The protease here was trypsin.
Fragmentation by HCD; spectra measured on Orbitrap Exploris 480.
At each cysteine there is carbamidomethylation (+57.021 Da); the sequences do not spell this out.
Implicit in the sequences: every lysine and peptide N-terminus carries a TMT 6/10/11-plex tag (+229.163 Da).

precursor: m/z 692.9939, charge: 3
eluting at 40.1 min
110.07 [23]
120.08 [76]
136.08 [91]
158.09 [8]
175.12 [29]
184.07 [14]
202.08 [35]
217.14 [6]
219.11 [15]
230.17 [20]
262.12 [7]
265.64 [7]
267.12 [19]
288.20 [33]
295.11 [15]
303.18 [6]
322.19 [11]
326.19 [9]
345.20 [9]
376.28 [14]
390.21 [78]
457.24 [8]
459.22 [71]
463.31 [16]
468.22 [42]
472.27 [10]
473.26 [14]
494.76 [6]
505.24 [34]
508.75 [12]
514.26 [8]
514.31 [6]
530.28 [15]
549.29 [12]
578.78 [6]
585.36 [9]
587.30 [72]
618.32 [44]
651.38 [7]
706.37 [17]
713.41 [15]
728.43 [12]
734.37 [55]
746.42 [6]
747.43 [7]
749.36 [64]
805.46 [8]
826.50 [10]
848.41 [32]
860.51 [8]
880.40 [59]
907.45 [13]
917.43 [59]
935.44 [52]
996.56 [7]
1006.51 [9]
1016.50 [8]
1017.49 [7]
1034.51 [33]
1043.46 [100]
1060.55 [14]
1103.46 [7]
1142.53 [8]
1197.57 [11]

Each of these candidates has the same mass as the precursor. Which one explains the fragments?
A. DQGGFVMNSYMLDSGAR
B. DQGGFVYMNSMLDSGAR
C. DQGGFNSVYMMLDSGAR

C, namely DQGGFNSVYMMLDSGAR. Matched b and y ions per candidate: 11 for A, 11 for B and 18 for C.

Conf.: very high, 99%
Explained peaks: 175.12 is y1 +R | 303.18 is y3 +GA | 390.21 is y4 +S | 505.24 is y5 +D | 618.32 is y6 +L | 749.36 is y7 +M | 880.40 is y8 +M | 1043.46 is y9 +Y | 1142.53 is y10 +V | 345.20 is b1 +D | 473.26 is b2 +Q | 530.28 is b3 +G | 587.30 is b4 +G | 734.37 is b5 +F | 848.41 is b6 +N | 935.44 is b7 +S | 1034.51 is b8 +V | 1197.57 is b9 +Y | 158.09 is y1-17 | 917.43 is b7-18 | 1016.50 is b8-18 | 1017.49 is b8-17 | 706.37 is a5 | 907.45 is a7 | 1006.51 is a8 | 262.12 is int(FN) | 267.12 is int(YM-28) | 295.11 is int(YM) | 120.08 is F immonium | 136.08 is Y immonium | 230.17 is cleaved tag